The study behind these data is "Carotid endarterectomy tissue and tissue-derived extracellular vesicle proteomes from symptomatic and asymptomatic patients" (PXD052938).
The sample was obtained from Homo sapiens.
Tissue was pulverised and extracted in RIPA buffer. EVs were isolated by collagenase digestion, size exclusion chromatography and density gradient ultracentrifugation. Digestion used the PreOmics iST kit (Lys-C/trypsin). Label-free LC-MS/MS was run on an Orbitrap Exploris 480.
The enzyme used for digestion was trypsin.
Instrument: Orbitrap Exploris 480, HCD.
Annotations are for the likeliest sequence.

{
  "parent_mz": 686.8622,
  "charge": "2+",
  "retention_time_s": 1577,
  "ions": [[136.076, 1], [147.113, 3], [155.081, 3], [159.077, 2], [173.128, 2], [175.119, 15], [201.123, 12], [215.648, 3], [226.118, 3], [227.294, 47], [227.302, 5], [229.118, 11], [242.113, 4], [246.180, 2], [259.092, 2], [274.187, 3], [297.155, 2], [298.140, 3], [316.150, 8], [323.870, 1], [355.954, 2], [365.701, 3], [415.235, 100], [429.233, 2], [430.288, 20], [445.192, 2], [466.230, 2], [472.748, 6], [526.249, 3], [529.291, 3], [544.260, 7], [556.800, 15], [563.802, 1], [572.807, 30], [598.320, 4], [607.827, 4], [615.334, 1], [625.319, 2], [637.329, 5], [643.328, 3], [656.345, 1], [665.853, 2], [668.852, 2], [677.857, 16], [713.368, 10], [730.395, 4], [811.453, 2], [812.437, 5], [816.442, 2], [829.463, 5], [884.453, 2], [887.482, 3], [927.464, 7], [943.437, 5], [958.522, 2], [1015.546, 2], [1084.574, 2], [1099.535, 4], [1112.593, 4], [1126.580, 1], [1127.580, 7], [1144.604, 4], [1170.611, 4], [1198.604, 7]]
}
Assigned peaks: 175.119: y1 | 201.123: a2 | 229.118: b2 | 274.187: y2 | 298.140: b3-18 | 316.150: b3 | 365.701: y6(2+) | 415.235: y7(2+) | 429.233: b4 | 430.288: y3 | 445.192: internal ESLD | 472.748: y8(2+) | 526.249: b5-18 | 529.291: y9(2+) | 544.260: b5 | 563.802: y10-18(2+) | 572.807: y10(2+) | 615.334: a6 | 625.319: b6-18 | 637.329: y11(2+) | 643.328: b6 | 656.345: y5-17 | 677.857: p-18(2+) | 713.368: y6-17 | 730.395: y6 | 811.453: y7-18 | 812.437: y7-17 | 829.463: y7 | 927.464: y8-17 | 943.437: b9 | 1099.535: b10 | 1127.580: y10-17 | 1144.604: y10 | 1170.611: a11 | 1198.604: b11
First choice: VESLDVGQDRVR (secure, 99%)
PTMs: none; Chemical formula: C56H97N19O21; Protein match: Collagen alpha-3(VI) chain (COL6A3, P12111); Organism: Homo sapiens; Termini: one end was not made by the enzyme; Order taken from the database: G7-D9